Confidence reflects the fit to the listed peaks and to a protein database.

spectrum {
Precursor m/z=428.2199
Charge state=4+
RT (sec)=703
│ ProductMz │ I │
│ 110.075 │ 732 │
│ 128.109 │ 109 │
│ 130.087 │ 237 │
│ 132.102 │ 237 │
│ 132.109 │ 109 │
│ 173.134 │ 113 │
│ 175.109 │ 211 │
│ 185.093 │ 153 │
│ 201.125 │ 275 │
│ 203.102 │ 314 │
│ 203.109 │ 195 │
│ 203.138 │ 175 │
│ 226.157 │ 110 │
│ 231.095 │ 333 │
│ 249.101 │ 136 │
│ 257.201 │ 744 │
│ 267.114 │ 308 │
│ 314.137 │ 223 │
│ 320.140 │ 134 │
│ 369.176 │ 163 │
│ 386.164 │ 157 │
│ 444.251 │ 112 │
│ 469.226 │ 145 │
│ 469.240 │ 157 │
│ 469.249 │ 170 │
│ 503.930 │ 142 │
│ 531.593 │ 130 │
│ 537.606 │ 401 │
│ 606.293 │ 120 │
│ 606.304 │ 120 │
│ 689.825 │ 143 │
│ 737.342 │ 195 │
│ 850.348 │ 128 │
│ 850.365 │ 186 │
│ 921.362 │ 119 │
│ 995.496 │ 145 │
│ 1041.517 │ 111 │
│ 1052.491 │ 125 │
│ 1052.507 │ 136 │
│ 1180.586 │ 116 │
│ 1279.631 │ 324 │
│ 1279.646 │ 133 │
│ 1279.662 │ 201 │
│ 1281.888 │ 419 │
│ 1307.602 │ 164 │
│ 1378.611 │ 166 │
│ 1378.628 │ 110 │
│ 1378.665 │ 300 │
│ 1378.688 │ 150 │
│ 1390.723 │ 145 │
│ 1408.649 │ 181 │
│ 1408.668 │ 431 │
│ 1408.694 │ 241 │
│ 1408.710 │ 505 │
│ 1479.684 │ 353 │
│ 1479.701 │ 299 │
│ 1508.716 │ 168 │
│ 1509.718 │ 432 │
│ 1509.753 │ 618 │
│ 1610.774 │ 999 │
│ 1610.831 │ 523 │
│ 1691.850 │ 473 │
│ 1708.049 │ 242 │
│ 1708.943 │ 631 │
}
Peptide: VTTEVKSVEMHHEAL
How sure: near certain, 99%
Mods: none; Precursor error: +3.0 ppm; Intensity explained: 31%; Cleavages seen: 12 of 14; Order not shown by the fragments: S7-E9
Interpreted peaks:
mz,ion
132.10,y1
203.14,y2
469.24,y4
606.30,y5
737.34,y6
369.18,y6(2+)
1052.49,y9
1180.59,y10
1279.65,y11
1408.69,y12
1509.75,y13
503.93,y13(3+)
1610.77,y14
537.61,y14(3+)
201.13,b2
1378.69,b12
444.25,int EVKS
110.08,imm H

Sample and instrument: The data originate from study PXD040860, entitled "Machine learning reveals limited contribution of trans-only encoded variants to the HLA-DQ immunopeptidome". Species sampled: Homo sapiens. Sample details: run type: fraction series; strain: IHW09100; material: HLA-homozygous B lymphoblastoid cells; medium: RPMI with 15% fetal bovine serum and sodium pyruvate; extract: HLA-DQ-bound peptides (SPVL3 antibody affinity eluate); fraction: RP-HPLC fraction 18. No protease step here; the peptides were measured undigested. The data come from TripleTOF 5600.